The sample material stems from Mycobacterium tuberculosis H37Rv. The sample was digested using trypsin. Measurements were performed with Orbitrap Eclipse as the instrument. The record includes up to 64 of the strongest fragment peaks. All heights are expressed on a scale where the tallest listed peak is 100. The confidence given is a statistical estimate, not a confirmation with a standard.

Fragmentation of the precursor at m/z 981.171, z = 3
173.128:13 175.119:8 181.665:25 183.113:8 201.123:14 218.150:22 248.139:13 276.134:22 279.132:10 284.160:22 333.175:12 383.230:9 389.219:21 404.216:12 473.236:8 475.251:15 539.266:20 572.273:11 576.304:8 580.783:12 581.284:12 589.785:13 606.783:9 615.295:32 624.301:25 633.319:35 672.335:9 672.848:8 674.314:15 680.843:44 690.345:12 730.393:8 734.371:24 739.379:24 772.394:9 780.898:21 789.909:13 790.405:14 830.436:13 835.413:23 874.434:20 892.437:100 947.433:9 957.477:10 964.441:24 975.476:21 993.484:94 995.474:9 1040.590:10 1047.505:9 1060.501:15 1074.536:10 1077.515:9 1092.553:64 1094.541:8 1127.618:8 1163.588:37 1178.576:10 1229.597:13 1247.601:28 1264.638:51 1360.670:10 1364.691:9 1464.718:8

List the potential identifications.
#1 QFITNSGTDITSLVTVTAVTGTTGTAADAK, probability 0.99

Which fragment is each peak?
{"y2": 218.150, "y3": 333.175, "y4": 404.216, "y5": 475.251, "y6": 576.304, "y7": 633.319, "y8": 734.371, "y9": 835.413, "y10": 892.437, "y11": 993.484, "y12": 1092.553, "y13": 1163.588, "y14": 1264.638, "b2": 276.134, "b3": 389.219, "b9": 964.441, "b10": 1077.515, "b11": 1178.576, "y2-NH3": 201.123, "y10-H2O": 874.434, "y11-H2O": 975.476, "y12-H2O": 1074.536, "y14-NH3 2+": 624.301, "y18-NH3 2+": 830.436, "b4-NH3": 473.236, "b6-NH3": 674.314, "b10-NH3": 1060.501, "b12-H2O": 1247.601, "b13-H2O": 1360.670, "a2": 248.139}

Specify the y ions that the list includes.
y2, y3, y4, y5, y6, y7, y8, y9, y10, y11, y12, y13 and y14.

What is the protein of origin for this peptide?
Possible acyl-CoA dehydrogenase FadE19 (MMGC) (fadE19, I6Y0W5), residues 163 to 192.

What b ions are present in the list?
b2, b3, b9, b10 and b11.